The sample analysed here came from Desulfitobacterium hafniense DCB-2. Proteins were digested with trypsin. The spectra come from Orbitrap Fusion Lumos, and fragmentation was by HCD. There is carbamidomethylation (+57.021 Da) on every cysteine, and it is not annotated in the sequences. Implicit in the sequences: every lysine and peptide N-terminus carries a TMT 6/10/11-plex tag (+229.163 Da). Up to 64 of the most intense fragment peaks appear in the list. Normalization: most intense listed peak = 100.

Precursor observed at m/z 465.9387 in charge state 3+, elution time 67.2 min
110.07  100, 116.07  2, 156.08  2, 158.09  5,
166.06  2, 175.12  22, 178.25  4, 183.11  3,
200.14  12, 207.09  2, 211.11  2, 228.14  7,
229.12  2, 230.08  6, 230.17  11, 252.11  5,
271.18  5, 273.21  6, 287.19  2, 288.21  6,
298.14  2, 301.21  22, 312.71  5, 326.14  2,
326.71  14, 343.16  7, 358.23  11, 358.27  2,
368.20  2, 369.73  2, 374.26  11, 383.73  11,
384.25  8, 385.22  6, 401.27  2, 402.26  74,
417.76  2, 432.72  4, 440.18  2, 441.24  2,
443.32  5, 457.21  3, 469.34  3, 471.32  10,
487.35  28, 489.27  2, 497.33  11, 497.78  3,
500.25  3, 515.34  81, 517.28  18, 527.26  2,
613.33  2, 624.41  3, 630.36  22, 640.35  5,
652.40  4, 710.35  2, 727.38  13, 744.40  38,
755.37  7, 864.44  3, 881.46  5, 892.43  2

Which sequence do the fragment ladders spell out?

Neutral precursor mass: 1394.794 Da, from m/z 465.9387 at charge 3+.

y series, reading in from the C-terminus, initial value water plus a proton (19.018):
y1 175.12: +156.10 = R
y2 288.21: +113.09 = L/I
y4 517.28: +229.07 = possibly D + N
y5 630.36: +113.08 = L/I
y6 744.40: +114.04 = N
y7 881.46: +137.06 = H
From the final y ion to the whole peptide (MH+): 514.34 = an unassigned stretch

In the b series, reading runs from the N-terminus and begins at a proton (1.007):
b1 301.21: +300.20 = A with the terminal +229.16
b2 402.26: +101.05 = T
b3 515.34: +113.08 = L/I
b4 652.40: +137.06 = H

From these steps alone: ATLHNL<gap 229.07>LR. Read L as L or I.

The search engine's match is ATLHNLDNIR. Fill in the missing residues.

The gap of 229.07 is DN, calculated 229.070.
Calculated mass 1394.783 Da; observed 1394.794 Da.

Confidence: 0.99
Annotated peaks:
110.07	H immonium
158.09	y1-NH3
175.12	y1
200.14	internal NL-CO
228.14	internal NL
229.12	internal LD
230.08	internal DN
230.17	whole tag
252.11	internal HN
271.18	y2-NH3
273.21	a1
288.21	y2
301.21	b1
326.71	b4++
343.16	internal NLD
374.26	a2
383.73	b5++
384.25	b2-H2O
385.22	y3-NH3
402.26	b2
432.72	y7-NH3++
441.24	y7++
457.21	internal NLDN
487.35	a3
489.27	b7-NH3++
497.33	b3-H2O
497.78	b7++
500.25	y4-NH3
515.34	b3
517.28	y4
613.33	y5-NH3
624.41	a4
630.36	y5
652.40	b4
727.38	y6-NH3
744.40	y6
864.44	y7-NH3
881.46	y7